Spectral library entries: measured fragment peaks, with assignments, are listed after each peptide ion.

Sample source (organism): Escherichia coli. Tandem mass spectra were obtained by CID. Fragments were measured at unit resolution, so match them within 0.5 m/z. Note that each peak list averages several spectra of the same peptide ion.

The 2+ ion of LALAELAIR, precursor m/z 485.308
157.10 / 664
175.30 / 783
184.40 / 202
185.10 / 1825 [b2]
186.20 / 175
253.10 / 785
254.00 / 208
256.00 / 340
271.30 / 230
288.20 / 2566 [y2]
289.40 / 239
297.30 / 421
298.30 / 864 [b3]
298.90 / 130
314.30 / 200
341.30 / 554
342.30 / 175
359.20 / 2619 [y3]
360.30 / 489 [y3 13C]
361.20 / 163
368.70 / 1692
369.90 / 416
384.40 / 131
385.10 / 140
393.30 / 3239 [y7²⁺]
394.30 / 618
409.00 / 261
424.00 / 129
427.20 / 170
433.60 / 137
437.10 / 504
438.70 / 200
440.40 / 207
453.30 / 467
472.20 / 3242 [y4]
476.30 / 1249 [precursor-H2O²⁺]
498.20 / 647 [b5]
543.90 / 171
551.20 / 143
566.30 / 179
569.30 / 255
583.30 / 384
584.10 / 162
593.30 / 236 [b6-H2O]
601.30 / 5732 [y5]
602.20 / 1759 [y5 13C]
603.20 / 216
611.30 / 1575 [b6]
612.20 / 505 [b6 13C]
654.30 / 213
664.20 / 187
672.40 / 6381 [y6]
673.30 / 2057 [y6 13C]
674.30 / 200
682.20 / 2358
683.20 / 596
749.40 / 152
785.40 / 9999 [y7]
786.50 / 3484 [y7 13C]
795.30 / 1219 [b8]
796.20 / 495 [b8 13C]
856.50 / 836 [y8]
857.30 / 392
866.70 / 269
Confidence in the match: 99%

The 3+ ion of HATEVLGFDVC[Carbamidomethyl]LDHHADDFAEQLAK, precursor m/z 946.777
623.20 / 1466
651.20 / 1739 [b6]
691.90 / 4526
806.30 / 3454 [y7]
807.30 / 1301 [y7 13C]
831.00 / 1523
837.00 / 2656
875.00 / 1940
892.70 / 1544
898.20 / 1148
901.40 / 1290
902.50 / 1057
920.80 / 1245
921.50 / 1661 [y8]
922.70 / 1631
926.30 / 2583
927.20 / 1056
929.40 / 2298
934.40 / 7431
935.40 / 8666 [y16²⁺]
992.80 / 1515 [y17²⁺]
993.70 / 1010
1008.10 / 1606
1016.90 / 1495 [b18²⁺]
1017.80 / 1097
1066.20 / 1535 [y18²⁺]
1066.60 / 1470
1067.80 / 1008
1085.80 / 1767
1086.40 / 1509
1090.60 / 1104 [b19²⁺]
1094.70 / 7177 [y19²⁺]
1095.20 / 4716
1107.50 / 1859 [y10]
1108.40 / 1479 [y10 13C]
1142.80 / 1102
1151.30 / 6010 [y20²⁺]
1152.10 / 2097
1182.00 / 1185
1190.70 / 1440 [b21²⁺]
1192.10 / 1684
1200.30 / 1445
1201.20 / 2290
1202.20 / 1113
1244.40 / 1573 [y11]
1245.40 / 1457 [y11 13C]
1256.10 / 1252
1257.00 / 1595
1265.30 / 1604 [y22²⁺]
1265.80 / 1645
1297.90 / 2837
1307.10 / 6142
1307.60 / 2148
1311.80 / 1175
1315.50 / 3496
1315.80 / 9999 [y23²⁺]
1316.80 / 7319
1317.70 / 1492
1342.70 / 1108
1346.80 / 1676 [b24²⁺]
1351.70 / 3383
1382.60 / 1153
1458.70 / 1373
1496.50 / 1017 [y13]
Confidence in the match: 99%

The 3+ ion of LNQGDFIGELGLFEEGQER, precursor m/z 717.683
432.20 / 2759 [y3]
446.80 / 2080
489.20 / 9999 [y4]
490.20 / 2206 [y4 13C]
504.30 / 1455 [y8²⁺]
532.80 / 1308 [y9²⁺]
573.60 / 2040
589.50 / 1261 [y10²⁺]
618.20 / 6757 [y5]
619.30 / 2018 [y5 13C]
629.40 / 3261 [b12²⁺]
669.00 / 1424
673.40 / 2036 [y12-H2O²⁺]
675.40 / 1700
679.20 / 1478
682.30 / 2544 [y12²⁺]
683.50 / 1722
688.90 / 1645
746.50 / 2934
747.30 / 8359 [y6]
748.40 / 2561 [y6 13C]
767.60 / 5205 [b14²⁺]
768.40 / 1675
771.20 / 2710
772.20 / 1811
788.30 / 4978 [b7]
789.40 / 1507 [b7 13C]
799.50 / 3745
803.10 / 1837
822.40 / 1368
827.30 / 1294 [b8-H2O]
834.20 / 1669
835.40 / 2245
856.30 / 1682
858.20 / 1468
859.80 / 1405
860.60 / 4462 [b16²⁺]
866.10 / 2387
875.80 / 2639
876.40 / 1435
884.70 / 1435
885.70 / 1449
894.40 / 8969 [y7]
895.50 / 3894 [y7 13C]
898.70 / 2746 [y16²⁺]
932.10 / 1562
944.20 / 1418
954.50 / 1568
957.60 / 2181
974.40 / 5810 [b9]
975.40 / 1605 [b9 13C]
988.80 / 2658
989.50 / 2729
1007.40 / 1639 [y8]
1064.40 / 1914 [y9]
1065.40 / 1587 [y9 13C]
1087.40 / 3242 [b10]
1088.50 / 1450 [b10 13C]
1144.40 / 4399 [b11]
1145.40 / 3654 [b11 13C]
1257.50 / 4589 [b12]
1258.50 / 3203 [b12 13C]
1259.60 / 1269
1404.70 / 1247 [b13]
Confidence in the match: 99%

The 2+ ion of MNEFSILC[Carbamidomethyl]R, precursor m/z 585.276
229.20 / 543
246.20 / 1806 [b2]
282.00 / 513
335.20 / 3608 [y2]
373.10 / 446
375.10 / 2495 [b3]
391.30 / 983
441.00 / 1948
448.20 / 7289 [y3]
449.30 / 1368 [y3 13C]
467.80 / 654
477.20 / 960
488.10 / 498
497.40 / 698
505.00 / 1066
506.00 / 418
519.90 / 1516 [y8²⁺]
521.60 / 516
522.10 / 1684 [b4]
524.90 / 670
532.00 / 591
538.50 / 981
553.10 / 537
554.90 / 516
556.20 / 926
556.90 / 466
558.30 / 650
561.20 / 3454 [y4]
562.30 / 1048 [y4 13C]
567.60 / 3335
568.10 / 1366
571.40 / 634
572.30 / 1096
573.30 / 1122
575.30 / 2065
576.20 / 1374
577.10 / 851
648.30 / 9999 [y5]
649.30 / 1839 [y5 13C]
659.00 / 524
675.60 / 505
676.50 / 490
687.10 / 909
689.90 / 612
704.00 / 1099
705.10 / 1112
717.60 / 871
722.20 / 917 [b6]
723.20 / 420 [b6 13C]
738.70 / 622
746.80 / 1394
748.30 / 579
790.10 / 409
795.40 / 7621 [y6]
796.30 / 2749 [y6 13C]
800.30 / 524
810.70 / 414
817.20 / 521
818.20 / 1144
819.40 / 1057
924.40 / 5219 [y7]
977.40 / 450 [b8-H2O]
995.40 / 536 [b8]
1038.40 / 1647 [y8]
Confidence in the match: 99%

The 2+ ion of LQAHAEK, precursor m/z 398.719
129.00 / 474
130.10 / 239
131.00 / 314
147.10 / 347 [y1]
175.30 / 194
199.00 / 318
208.10 / 511
216.30 / 268
225.10 / 1300 [b2-NH3]
226.20 / 193
242.20 / 2107 [b2]
243.10 / 977
252.00 / 519
257.20 / 411
258.20 / 263
276.30 / 691 [y2]
276.90 / 4428
279.00 / 673
281.40 / 224
283.30 / 294
284.00 / 539
285.00 / 490
295.20 / 229 [b3-H2O]
301.20 / 913
302.30 / 283
303.50 / 243
305.00 / 725
313.20 / 493 [b3]
314.30 / 262
325.10 / 223
333.50 / 1389
334.50 / 457
342.30 / 1146 [y6²⁺]
342.80 / 193
347.20 / 593 [y3]
349.40 / 470
356.40 / 245
357.90 / 279
362.40 / 383
363.30 / 347
364.30 / 306
372.40 / 416
380.10 / 6708
381.40 / 8940
381.90 / 1745
389.60 / 3747 [precursor-H2O²⁺]
390.00 / 3318
391.40 / 206
450.40 / 465 [b4]
466.30 / 196 [y4-H2O]
484.30 / 874 [y4]
521.40 / 817 [b5]
522.50 / 201 [b5 13C]
537.30 / 380 [y5-H2O]
552.20 / 3691
553.50 / 1669
555.30 / 9999 [y5]
556.40 / 2352 [y5 13C]
650.40 / 1697 [b6]
651.40 / 515 [b6 13C]
666.60 / 192
668.30 / 306
683.50 / 928 [y6]
684.40 / 262 [y6 13C]
Confidence in the match: 99%